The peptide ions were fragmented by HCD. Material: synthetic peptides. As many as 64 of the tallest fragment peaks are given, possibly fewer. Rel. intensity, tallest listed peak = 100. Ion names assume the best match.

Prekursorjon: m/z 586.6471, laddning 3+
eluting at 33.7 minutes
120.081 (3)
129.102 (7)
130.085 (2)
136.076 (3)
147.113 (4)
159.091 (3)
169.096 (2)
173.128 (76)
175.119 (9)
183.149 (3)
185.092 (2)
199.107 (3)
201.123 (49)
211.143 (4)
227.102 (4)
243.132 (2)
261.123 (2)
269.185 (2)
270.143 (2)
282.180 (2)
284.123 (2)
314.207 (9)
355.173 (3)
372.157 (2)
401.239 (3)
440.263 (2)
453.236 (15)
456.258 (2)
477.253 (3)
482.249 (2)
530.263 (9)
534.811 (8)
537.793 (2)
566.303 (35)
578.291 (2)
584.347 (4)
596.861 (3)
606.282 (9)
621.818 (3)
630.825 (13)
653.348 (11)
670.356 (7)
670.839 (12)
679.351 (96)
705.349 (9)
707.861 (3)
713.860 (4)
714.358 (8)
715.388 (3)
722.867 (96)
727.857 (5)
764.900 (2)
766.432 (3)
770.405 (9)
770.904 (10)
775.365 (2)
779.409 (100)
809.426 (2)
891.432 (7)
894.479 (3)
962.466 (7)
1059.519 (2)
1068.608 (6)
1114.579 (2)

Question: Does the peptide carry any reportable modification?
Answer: Negative.

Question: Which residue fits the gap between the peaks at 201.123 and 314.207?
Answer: The match is leucine or isoleucine (L/I): gap 113.084, residue mass 113.084.

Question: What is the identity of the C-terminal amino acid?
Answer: That is arginine (R).

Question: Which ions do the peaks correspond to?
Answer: 175.119 -> y1 +R, 456.258 -> y7 2+, 537.793 -> y8 2+ +Y, 566.303 -> y9 2+ +G, 630.825 -> y10 2+ +E, 679.351 -> y11 2+ +P, 722.867 -> y12 2+ +S, 482.249 -> y12 3+, 779.409 -> y13 2+ +L, 201.123 -> b2 +SL, 314.207 -> b3 +L, 401.239 -> b4 +S, 653.348 -> y5-NH3, 766.432 -> y6-NH3, 1114.579 -> y9-NH3, 621.818 -> y10-H2O 2+, 670.839 -> y11-NH3 2+, 713.860 -> y12-H2O 2+, 714.358 -> y12-NH3 2+, 770.405 -> y13-H2O 2+, 173.128 -> a2, 183.149 -> internal LP-CO, 185.092 -> internal SP, 199.107 -> internal PE-CO, 211.143 -> internal LP, 227.102 -> internal PE, 284.123 -> internal PEG, 136.076 -> Y immonium, 770.904 -> y13-H2O 2+ isotope

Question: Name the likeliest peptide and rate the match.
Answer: SLLSPEGYQLPQNRR [99%]